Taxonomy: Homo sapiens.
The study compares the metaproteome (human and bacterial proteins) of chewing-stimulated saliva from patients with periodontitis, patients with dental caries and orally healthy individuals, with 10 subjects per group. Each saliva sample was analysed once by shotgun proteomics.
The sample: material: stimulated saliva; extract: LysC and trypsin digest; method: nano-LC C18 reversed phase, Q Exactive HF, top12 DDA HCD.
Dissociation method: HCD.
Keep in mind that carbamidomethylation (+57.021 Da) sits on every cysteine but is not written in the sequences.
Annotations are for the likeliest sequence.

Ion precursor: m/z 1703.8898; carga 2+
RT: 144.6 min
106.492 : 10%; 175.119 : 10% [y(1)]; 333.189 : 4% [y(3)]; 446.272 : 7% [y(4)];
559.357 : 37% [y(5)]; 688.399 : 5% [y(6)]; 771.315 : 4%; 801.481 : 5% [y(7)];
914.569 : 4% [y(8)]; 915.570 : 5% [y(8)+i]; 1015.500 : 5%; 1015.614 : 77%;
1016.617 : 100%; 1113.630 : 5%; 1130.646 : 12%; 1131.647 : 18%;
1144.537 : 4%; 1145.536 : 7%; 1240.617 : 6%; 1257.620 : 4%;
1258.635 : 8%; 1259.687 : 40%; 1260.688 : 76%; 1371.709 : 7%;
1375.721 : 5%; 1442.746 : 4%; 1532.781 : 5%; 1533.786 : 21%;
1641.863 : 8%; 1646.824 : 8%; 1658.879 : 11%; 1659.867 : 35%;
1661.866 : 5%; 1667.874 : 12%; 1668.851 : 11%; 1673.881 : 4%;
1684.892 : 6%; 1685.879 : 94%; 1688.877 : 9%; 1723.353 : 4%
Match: [+42.0106]-TVLYDVQELRRAMKGAGTDEGCLIEILASR, probability 0.90
PTMs: acetylation on the N-terminus | Molecular formula: C145H244N42O48S2 | Theoretical neutral mass: 3405.7385 Da | Error: +7.8 ppm | Cleavages seen: 7 of 29